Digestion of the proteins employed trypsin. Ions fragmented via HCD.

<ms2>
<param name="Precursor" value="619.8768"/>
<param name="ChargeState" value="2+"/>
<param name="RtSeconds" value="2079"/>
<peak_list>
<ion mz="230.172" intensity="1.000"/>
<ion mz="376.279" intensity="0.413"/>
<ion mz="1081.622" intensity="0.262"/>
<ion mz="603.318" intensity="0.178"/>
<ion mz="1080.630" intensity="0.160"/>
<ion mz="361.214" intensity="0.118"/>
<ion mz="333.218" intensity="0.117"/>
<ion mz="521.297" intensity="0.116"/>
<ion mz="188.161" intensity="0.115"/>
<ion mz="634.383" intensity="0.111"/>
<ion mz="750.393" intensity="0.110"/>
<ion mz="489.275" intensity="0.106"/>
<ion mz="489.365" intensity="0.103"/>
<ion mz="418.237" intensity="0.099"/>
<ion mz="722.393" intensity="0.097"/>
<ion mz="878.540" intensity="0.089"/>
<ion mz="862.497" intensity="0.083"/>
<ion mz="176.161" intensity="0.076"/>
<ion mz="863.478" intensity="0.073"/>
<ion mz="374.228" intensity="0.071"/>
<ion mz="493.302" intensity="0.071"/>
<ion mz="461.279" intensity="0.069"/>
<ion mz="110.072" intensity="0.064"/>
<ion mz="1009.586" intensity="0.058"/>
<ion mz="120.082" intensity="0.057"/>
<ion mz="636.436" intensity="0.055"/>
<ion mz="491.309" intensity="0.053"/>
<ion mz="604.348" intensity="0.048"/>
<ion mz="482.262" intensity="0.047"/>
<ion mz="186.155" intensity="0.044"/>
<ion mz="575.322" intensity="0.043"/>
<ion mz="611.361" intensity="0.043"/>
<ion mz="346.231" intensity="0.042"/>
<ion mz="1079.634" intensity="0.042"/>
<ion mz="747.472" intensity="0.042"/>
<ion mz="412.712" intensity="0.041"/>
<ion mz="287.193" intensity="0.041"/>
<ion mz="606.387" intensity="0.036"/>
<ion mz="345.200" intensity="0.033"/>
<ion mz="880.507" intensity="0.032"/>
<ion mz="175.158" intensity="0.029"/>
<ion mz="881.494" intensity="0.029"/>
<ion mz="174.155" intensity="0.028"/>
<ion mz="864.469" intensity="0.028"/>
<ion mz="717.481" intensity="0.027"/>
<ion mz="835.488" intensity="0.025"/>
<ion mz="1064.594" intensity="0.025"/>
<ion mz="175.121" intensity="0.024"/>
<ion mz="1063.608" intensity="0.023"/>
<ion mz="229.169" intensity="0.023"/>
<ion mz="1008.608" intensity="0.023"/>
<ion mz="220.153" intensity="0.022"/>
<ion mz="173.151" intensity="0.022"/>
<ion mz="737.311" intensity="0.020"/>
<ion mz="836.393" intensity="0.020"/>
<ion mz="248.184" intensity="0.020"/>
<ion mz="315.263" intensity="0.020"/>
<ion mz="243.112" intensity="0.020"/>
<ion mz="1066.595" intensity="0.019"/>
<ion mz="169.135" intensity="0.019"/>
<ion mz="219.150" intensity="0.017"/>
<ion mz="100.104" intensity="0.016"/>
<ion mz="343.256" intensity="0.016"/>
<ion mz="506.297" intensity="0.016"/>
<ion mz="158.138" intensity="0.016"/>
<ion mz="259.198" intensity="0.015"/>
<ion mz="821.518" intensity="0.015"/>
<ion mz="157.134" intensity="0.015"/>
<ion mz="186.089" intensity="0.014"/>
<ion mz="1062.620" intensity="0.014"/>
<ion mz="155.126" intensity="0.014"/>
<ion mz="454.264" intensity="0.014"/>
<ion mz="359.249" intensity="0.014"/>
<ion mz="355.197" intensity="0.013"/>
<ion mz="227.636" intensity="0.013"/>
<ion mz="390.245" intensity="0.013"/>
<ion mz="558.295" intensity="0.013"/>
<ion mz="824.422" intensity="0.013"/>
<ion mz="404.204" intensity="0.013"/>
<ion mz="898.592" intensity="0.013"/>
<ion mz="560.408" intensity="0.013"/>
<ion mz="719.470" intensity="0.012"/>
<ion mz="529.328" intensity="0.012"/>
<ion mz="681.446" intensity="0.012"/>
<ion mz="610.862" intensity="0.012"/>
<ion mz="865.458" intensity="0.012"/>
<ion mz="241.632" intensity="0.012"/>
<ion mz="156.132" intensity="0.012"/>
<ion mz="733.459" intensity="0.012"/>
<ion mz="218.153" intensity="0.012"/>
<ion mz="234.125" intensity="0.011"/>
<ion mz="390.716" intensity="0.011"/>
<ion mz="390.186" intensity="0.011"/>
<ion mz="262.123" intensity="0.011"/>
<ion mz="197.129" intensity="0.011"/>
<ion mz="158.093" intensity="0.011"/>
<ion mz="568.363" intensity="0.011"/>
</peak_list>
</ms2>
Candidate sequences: {"[+229.1629]-MGANFLK[+229.1629]": "99%"}
Modifications: a TMT 6/10/11-plex tag on the N-terminus and a TMT 6/10/11-plex tag on K7 | Elemental formula: C51[13C]8H97N11[15N]2O13S | Monoisotopic mass: 1237.7259 Da | Mass error: +10.6 ppm | Bond coverage: 6 of 6 | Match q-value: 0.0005 | Precursor neutral mass: 1237.739 Da
Matched peaks:
- imm(F), 120.08
- whole tag, 230.17
- internal GAN, 243.11
- a1+, 333.22
- y1-NH3+, 359.25
- b1+, 361.21
- y1+, 376.28
- a2+, 390.25
- b2+, 418.24
- a3+, 461.28
- b3+, 489.28
- y2+, 489.37
- a4+, 575.32
- b4+, 603.32
- parent-NH3++, 611.36
- y3+, 636.44
- a5+, 722.39
- y4-NH3+, 733.46
- b5+, 750.39
- y5+, 821.52
- b6+, 863.48
- y6+, 878.54
Probable second peptide in the scan: [+229.1629]-GSFLIDK[+229.1629], 2+, precursor 619.39. Ions: b2+ 374.23, y2+ 491.31, b3+ 521.30, b4+ 634.38, y4+ 717.48, b5+ 747.47, b6+ 862.50